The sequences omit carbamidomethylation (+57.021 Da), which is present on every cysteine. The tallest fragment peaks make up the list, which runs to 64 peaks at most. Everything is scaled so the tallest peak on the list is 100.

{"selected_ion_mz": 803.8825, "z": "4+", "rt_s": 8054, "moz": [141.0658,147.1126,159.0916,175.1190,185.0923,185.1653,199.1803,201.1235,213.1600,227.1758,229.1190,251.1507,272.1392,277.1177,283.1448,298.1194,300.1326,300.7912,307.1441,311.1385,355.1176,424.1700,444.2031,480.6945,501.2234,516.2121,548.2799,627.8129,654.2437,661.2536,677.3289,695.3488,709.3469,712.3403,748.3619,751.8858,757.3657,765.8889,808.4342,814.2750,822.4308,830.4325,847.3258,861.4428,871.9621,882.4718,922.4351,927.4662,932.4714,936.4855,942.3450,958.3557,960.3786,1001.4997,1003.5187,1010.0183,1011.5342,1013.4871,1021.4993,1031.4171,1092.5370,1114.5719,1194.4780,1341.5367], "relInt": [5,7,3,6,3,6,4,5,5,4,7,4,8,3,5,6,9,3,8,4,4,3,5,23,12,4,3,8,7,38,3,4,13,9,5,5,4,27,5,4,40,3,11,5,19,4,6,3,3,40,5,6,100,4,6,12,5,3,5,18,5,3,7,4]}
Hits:
1. KSNFAEALAAHNYLLVEFYAP[+15.9949]WCGHCK, 80%
2. KSNFAEALAAHNYLLVEFYAPW[+15.9949]CGHCK, 10%
Localization is not certain.
Protein match: Protein disulfide-isomerase (P4hb, P04785); Residues: 33-59; Measured neutral mass: 3211.501 Da
Annotated peaks (first sequence): 147.1126 is y1; 159.0916 is W immonium; 185.0923 is internal-AP[+15.9949]; 185.1653 is internal-LV-CO; 199.1803 is internal-LL-CO; 201.1235 is internal-VE-CO; 213.1600 is internal-LV; 227.1758 is internal-LL; 229.1190 is internal-VE; 272.1392 is internal-P[+15.9949]W-CO; 277.1177 is internal-EF; 283.1448 is internal-FY-CO; 300.1326 is internal-P[+15.9949]W; 307.1441 is y2; 311.1385 is internal-FY; 355.1176 is internal-CGH; 424.1700 is y6^2; 444.2031 is y3; 480.6945 is y7^2; 501.2234 is y4; 516.2121 is y8^2; 548.2799 is b5; 627.8129 is b12^2; 654.2437 is internal-P[+15.9949]WCGH; 661.2536 is y5; 677.3289 is b6; 709.3469 is b13^2; 748.3619 is b7; 757.3657 is b14-NH3^2; 765.8889 is b14^2; 814.2750 is internal-P[+15.9949]WCGHC; 822.4308 is b15^2; 847.3258 is y6; 861.4428 is b8; 871.9621 is b16^2; 932.4714 is b9; 936.4855 is b17^2; 960.3786 is y7; 1001.4997 is b18-NH3^2; 1003.5187 is b10; 1010.0183 is b18^2; 1031.4171 is y8; 1194.4780 is y9; 1341.5367 is y10

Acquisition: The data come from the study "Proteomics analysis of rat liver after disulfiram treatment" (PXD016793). Source organism: Rattus norvegicus. Sample details: strain: Sprague-Dawley; material: liver; treatment: disulfiram; dose: 100 mg/kg body weight; medium: standard diet; time: 12 weeks. Peptides were produced with trypsin as the protease. The mass spectrometer used was Q Exactive, with HCD as the fragmentation method.